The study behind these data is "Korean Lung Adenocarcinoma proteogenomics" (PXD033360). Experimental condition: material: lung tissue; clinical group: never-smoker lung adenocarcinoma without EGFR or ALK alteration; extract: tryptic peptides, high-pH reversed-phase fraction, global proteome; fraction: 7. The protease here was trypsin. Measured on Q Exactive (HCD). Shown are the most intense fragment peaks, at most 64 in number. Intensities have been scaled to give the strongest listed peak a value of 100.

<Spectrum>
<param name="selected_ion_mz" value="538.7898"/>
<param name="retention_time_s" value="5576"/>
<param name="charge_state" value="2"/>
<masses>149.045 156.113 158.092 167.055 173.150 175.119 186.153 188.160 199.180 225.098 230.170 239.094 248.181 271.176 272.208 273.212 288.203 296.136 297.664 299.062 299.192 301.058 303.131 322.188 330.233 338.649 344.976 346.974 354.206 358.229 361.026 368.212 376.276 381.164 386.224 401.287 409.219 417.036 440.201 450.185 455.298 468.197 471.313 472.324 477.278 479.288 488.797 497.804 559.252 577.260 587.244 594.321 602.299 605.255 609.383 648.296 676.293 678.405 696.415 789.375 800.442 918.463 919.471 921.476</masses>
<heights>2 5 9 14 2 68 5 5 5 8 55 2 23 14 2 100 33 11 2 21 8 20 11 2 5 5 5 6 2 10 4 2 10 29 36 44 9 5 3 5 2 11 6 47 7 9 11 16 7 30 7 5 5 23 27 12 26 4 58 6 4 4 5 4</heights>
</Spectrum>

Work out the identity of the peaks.
y1+ +R 175.12
y2+ +I 288.20
y3+ +L 401.29
y4+ +A 472.32
y5+ +H 609.38
y6+ +S 696.42
b1+ +[TMT6plex]-C[Trioxidation] 381.16
b2+ +S 468.20
b3+ +H 605.26
b4+ +A 676.29
b4++ 338.65
b5+ +L 789.38
y1-NH3+ 158.09
y2-NH3+ 271.18
y4-NH3+ 455.30
y6-H2O+ 678.41
b2-H2O+ 450.19
b3-H2O+ 587.24
a2+ 440.20
a3+ 577.26
a4+ 648.30
internal SH 225.10
internal SHA 296.14
internal HAL 322.19
internal SHAL 409.22
whole tag 230.17

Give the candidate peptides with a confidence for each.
{"[TMT6plex]-C[Trioxidation]SHALIR": "90%"}

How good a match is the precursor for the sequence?
Computed m/z 538.7896, giving +0.3 ppm error.

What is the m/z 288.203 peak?
For m/z 288.203, the assignment is y2+: the last 2 residues (IR), charge 1+.

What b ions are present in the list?
b1, b2, b3, b4 and b5.